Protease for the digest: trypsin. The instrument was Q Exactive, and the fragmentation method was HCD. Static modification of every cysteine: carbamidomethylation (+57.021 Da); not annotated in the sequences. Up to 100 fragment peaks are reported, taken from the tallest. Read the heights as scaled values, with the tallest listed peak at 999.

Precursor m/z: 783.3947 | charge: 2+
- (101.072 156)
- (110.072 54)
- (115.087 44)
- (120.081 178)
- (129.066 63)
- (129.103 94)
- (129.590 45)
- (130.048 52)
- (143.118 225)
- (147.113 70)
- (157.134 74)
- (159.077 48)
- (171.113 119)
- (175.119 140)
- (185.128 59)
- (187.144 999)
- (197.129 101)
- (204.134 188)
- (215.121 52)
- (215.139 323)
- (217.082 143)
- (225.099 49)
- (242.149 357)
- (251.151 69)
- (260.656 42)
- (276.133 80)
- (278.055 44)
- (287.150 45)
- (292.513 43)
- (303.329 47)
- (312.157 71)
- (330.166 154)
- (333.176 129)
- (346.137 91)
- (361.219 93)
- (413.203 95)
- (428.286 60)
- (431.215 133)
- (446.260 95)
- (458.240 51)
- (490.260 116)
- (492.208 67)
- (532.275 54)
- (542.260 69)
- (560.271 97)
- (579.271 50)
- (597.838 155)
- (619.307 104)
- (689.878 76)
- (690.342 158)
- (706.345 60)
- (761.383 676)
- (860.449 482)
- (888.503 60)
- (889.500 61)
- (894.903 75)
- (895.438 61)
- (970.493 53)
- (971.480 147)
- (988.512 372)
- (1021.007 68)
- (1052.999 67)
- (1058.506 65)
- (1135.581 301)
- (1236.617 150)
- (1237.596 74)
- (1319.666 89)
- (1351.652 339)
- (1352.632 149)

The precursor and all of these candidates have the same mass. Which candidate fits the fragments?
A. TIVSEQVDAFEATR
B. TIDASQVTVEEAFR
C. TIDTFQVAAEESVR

Choice C, TIDTFQVAAEESVR. The b and y ion matches total 3 for A, 5 for B and 15 for C.

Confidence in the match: almost certain
Marked peaks:
mz,ion
187.144,a2
761.383,y7
860.449,y8
988.512,y9
1351.652,y12
215.139,b2
1135.581,y10
143.118,internal VA-CO
120.081,imm. F
690.342,y6
101.072,imm. Q
330.166,b3
1236.617,y11
971.480,y9-NH3
217.082,internal DT
175.119,y1
431.215,b4
171.113,internal VA
490.260,y4
619.307,y5
197.129,b2-H2O
560.271,b5-H2O
413.203,b4-H2O
361.219,y3
276.133,internal FQ
312.157,b3-H2O
492.208,internal DTFQ
1058.506,b10-H2O
706.345,b6
970.493,y9-H2O
Further peaks fit a co-eluting peptide: AGLADQM[Oxidation]SHVSTGGGASLELLEGK [z=3] - b2 129.066, y1 147.113, y2 204.134, b3 242.149, y3 333.176, y4 446.260, y8 888.503